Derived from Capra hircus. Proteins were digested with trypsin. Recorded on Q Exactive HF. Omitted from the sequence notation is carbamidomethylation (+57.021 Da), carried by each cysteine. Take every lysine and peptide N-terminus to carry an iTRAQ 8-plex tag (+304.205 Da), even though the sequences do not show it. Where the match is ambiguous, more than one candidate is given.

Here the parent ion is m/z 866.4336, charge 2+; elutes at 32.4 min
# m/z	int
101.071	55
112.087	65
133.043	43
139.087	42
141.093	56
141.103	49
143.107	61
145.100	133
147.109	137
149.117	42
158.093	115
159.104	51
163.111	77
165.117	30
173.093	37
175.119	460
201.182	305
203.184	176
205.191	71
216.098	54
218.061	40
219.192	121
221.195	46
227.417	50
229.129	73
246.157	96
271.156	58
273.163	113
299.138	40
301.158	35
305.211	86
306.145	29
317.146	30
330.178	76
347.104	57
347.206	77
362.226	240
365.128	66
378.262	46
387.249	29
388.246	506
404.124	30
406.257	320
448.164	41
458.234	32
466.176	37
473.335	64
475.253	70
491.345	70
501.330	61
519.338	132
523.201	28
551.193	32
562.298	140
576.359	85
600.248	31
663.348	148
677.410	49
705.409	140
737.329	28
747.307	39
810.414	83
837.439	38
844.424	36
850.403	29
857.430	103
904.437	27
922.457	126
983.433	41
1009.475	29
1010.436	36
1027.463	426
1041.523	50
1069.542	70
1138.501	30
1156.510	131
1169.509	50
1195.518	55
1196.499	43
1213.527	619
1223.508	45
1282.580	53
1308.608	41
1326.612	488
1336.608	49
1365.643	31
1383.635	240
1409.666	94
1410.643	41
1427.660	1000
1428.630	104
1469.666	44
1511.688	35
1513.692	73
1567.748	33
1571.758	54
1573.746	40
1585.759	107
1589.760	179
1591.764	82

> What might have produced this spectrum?
#1 TLGECGFTSQTAR 99%

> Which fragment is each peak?
imm(Q)	101.07
imm(R-NH3)	112.09
imm(C(cam))	133.04
y1-NH3	158.09
internal-TA	173.09
y1	175.12
internal-SQ	216.10
internal-CG	218.06
y2-NH3	229.13
y2	246.16
internal-TSQ-H2O	299.14
intact tag	305.21
internal-GFT	306.15
internal-TSQ	317.15
y3-NH3	330.18
internal-GEC	347.10
y3	347.21
internal-CGF	365.13
a1	378.26
internal-GECG	404.12
b1	406.26
y4-NH3	458.23
internal-CGFT	466.18
y4	475.25
a2	491.35
b2-H2O	501.33
b2	519.34
y5	562.30
b3	576.36
y6	663.35
a4	677.41
b4	705.41
y7	810.41
y8-NH3	850.40
precursor-H2O^2	857.43
b6-H2O	904.44
b6	922.46
y9-NH3	1010.44
y9	1027.46
b7	1069.54
y10-H2O	1138.50
y10	1156.51
y11-H2O	1195.52
y11-NH3	1196.50
y11	1213.53
y12-H2O	1308.61
y12	1326.61
b11-NH3	1469.67

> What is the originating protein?
Elongin-B (A0A8C2PBA5), residues 51 to 63 (shared; other genes: 6).

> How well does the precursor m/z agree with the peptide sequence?
Since the calculated m/z is 866.4355, the error works out to -2.2 ppm.

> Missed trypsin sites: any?
None present.